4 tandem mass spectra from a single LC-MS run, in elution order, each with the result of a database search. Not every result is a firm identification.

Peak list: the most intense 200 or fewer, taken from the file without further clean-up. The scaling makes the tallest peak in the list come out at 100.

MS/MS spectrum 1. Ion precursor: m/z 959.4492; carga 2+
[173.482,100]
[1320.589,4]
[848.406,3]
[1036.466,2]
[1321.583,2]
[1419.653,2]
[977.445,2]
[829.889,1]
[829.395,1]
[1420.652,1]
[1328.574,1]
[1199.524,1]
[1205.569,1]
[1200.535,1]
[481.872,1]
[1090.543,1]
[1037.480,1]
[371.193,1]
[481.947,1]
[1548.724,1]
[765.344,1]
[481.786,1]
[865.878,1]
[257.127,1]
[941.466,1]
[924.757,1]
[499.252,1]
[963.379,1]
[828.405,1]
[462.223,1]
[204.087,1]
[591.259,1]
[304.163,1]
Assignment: LEQQVDDLES[Formyl]SLEQEK (confidence 20%) / LEQQVDDLESS[Formyl]LEQEK (confidence 20%) / none of these (confidence 60%)
The fragments leave the site open.
Labelled peaks (best match): 371.193 b3; 499.252 b4; 765.344 y13-18^2+; 829.395 y14-18^2+; 848.406 y7; 941.466 b8; 977.445 y8; 1090.543 y9; 1205.569 y10; 1320.589 y11; 1321.583 y11 13C; 1419.653 y12; 1420.652 y12 13C

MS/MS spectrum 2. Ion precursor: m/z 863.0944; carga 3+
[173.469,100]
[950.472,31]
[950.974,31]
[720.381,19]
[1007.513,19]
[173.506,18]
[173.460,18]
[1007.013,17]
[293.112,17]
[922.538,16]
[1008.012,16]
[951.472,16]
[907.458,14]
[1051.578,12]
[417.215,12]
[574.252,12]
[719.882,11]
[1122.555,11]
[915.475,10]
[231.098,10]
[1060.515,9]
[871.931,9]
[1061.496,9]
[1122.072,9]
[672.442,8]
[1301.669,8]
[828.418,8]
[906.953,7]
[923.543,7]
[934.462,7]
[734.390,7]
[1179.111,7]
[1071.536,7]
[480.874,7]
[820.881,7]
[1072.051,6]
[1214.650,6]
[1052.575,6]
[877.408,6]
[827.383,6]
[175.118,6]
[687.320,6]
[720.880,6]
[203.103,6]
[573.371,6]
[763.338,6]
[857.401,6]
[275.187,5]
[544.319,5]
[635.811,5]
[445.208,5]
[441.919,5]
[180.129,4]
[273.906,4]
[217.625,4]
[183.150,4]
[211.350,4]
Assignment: TEISFRPN[Deamidated]DPQSYESYVVSIVR (confidence 90%) / TEISFRPNDPQ[Deamidated]SYESYVVSIVR (confidence 5%)
The fragments leave the site open.
Labelled peaks (best match): 175.118 y1; 203.103 a2; 231.098 b2; 573.371 y5; 672.442 y6; 687.320 b12^2+; 734.390 b6; 922.538 y8; 923.543 y8 13C; 1051.578 y9; 1052.575 y9 13C; 1061.496 b9; 1122.555 y19^2+; 1179.111 y20^2+; 1214.650 y10; 1301.669 y11

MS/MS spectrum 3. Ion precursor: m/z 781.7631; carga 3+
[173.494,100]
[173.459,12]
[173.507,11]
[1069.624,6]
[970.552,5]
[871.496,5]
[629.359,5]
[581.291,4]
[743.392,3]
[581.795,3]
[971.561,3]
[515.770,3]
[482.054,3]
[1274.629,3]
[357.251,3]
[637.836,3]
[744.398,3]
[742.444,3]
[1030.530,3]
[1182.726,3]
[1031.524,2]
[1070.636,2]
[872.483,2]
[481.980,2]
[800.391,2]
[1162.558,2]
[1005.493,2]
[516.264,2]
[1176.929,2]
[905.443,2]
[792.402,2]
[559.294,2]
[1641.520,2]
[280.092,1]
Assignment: K[Carboxymethyl]AVFNGLNQMIVVELGTNPLK (confidence 35%) / none of these (confidence 65%)
Labelled peaks: 357.251 y3; 515.770 b9^2+; 581.291 b10^2+; 581.795 b10^2+ 13C; 629.359 y6; 637.836 b11^2+; 742.444 y7; 792.402 b14-18^2+; 871.496 y8; 970.552 y9; 971.561 y9 13C; 1030.530 b9; 1069.624 y10; 1070.636 y10 13C; 1182.726 y11

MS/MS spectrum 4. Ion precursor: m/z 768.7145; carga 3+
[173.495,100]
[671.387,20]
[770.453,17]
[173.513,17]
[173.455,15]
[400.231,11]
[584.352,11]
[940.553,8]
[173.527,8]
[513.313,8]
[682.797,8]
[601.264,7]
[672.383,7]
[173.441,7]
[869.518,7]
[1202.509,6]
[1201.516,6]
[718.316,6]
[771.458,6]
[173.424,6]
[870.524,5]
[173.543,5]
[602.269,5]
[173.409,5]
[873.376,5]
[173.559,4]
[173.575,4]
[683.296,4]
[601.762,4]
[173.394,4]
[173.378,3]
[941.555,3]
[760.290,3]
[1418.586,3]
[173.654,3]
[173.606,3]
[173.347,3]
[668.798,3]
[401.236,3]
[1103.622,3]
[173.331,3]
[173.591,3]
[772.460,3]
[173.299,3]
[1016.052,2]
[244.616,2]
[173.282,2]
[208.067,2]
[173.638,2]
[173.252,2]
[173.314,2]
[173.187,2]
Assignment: N[Deamidated]GQNC[Carboxymethyl]ALLEQAYAVVSALPQR (confidence 80%) / NGQN[Deamidated]C[Carboxymethyl]ALLEQAYAVVSALPQR (confidence 15%)
The fragments leave the site open.
Labelled peaks (best match): 400.231 y3; 401.236 y3 13C; 513.313 y4; 584.352 y5; 671.387 y6; 760.290 b7; 770.453 y7; 771.458 y7 13C; 772.460 y7 13C2; 869.518 y8; 870.524 y8 13C; 873.376 b8; 940.553 y9; 941.555 y9 13C; 1103.622 y10; 1201.516 b11; 1202.509 b11 13C; 1418.586 b13-17

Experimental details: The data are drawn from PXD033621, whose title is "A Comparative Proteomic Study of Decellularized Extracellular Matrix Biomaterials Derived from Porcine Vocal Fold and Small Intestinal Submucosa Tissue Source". This sample is of Sus scrofa origin. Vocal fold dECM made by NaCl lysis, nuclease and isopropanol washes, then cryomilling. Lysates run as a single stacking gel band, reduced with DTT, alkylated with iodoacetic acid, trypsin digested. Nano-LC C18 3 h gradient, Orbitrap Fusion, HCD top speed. Recorded for this sample: material: vocal fold; treatment: decellularized. The protein sample was treated with trypsin for digestion. Instrument = Orbitrap Fusion.